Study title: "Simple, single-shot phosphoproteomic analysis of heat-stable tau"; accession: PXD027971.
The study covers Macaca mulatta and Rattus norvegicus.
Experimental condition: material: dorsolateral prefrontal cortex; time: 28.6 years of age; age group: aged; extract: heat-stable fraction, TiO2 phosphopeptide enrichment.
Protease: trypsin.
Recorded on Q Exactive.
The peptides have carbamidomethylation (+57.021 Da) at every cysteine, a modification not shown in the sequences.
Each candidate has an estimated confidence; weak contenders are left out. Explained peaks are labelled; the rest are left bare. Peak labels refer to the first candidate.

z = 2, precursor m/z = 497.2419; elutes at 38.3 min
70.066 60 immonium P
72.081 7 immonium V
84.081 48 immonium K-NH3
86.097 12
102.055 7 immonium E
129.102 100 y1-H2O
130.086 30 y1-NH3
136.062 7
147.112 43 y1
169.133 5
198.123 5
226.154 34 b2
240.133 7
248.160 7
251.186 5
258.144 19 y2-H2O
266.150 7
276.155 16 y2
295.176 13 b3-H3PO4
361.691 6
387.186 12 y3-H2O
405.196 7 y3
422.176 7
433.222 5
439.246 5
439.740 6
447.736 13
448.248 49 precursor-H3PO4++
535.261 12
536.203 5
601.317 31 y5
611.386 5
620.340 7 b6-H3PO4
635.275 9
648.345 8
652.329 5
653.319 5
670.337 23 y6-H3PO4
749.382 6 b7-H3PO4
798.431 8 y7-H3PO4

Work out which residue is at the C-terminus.
K (lysine).

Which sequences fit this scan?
{"PKS(ph)PVEEK": "good, 90%"}